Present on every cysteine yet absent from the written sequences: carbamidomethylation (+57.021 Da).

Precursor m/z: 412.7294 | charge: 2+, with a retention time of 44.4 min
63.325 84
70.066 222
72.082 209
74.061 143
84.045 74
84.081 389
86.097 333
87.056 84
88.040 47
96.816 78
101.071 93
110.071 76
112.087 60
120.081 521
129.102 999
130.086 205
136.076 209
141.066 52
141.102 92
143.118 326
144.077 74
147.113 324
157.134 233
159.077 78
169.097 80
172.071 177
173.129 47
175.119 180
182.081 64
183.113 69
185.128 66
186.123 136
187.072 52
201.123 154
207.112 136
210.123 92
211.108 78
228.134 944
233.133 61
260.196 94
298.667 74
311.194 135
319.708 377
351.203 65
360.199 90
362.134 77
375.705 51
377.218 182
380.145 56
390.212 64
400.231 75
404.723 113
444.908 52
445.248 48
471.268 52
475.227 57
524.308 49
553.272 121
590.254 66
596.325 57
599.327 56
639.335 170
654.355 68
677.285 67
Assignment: GKDTYLK
Confidence: 0.98
PTMs: none; Precursor error: +0.3 ppm; Intensity explained: 33%; Bonds covered: 4 of 6; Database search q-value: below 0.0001; Stretches of unproven order: G1-K2, T4-Y5
Fragment ions:
* 74.061 = imm T
* 84.081 = imm K-17
* 86.097 = imm L/I
* 88.040 = imm D
* 129.102 = y1-18
* 130.086 = y1-17
* 136.076 = imm Y
* 147.113 = y1
* 169.097 = b2-17
* 186.123 = b2
* 260.196 = y2
* 375.705 = y6-17(2+)
* 524.308 = y4
* 639.335 = y5

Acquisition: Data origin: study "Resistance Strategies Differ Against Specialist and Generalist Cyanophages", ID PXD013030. The sample: organism: Synechococcus; treatment: cyanophage infection. The enzyme used for digestion was trypsin. Instrument and fragmentation method: Q Exactive, HCD.